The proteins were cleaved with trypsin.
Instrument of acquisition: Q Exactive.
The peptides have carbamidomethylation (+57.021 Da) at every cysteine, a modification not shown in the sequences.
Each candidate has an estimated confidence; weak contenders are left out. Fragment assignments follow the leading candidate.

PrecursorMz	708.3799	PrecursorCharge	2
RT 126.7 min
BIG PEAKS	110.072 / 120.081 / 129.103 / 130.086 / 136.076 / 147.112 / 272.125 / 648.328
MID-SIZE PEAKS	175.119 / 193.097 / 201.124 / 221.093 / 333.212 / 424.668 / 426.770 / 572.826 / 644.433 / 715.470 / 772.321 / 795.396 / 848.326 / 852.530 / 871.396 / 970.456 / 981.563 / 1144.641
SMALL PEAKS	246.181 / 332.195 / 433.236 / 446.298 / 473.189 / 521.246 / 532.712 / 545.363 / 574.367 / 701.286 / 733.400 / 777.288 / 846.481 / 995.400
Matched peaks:
| m/z | ion |
|---|---|
| 110.072 | Imm-H |
| 129.103 | y1-H2O |
| 130.086 | y1-NH3 |
| 136.076 | Imm-Y |
| 147.112 | y1 |
| 201.124 | LS internal |
| 246.181 | y2 |
| 272.125 | b2 |
| 333.212 | y3 |
| 426.770 | y8²⁺ |
| 446.298 | y4 |
| 545.363 | y5 |
| 572.826 | y10²⁺ |
| 644.433 | y6 |
| 701.286 | b5 |
| 715.470 | y7 |
| 772.321 | b6 |
| 852.530 | y8 |
| 871.396 | b7 |
| 970.456 | b8 |
| 981.563 | y9 |
| 1144.641 | y10 |
Plausible peptides:
1. (+43.01)-DIYEHAVVLSVK, probability 0.80
2. something else, probability 0.20
Observed mass: 1414.745 Da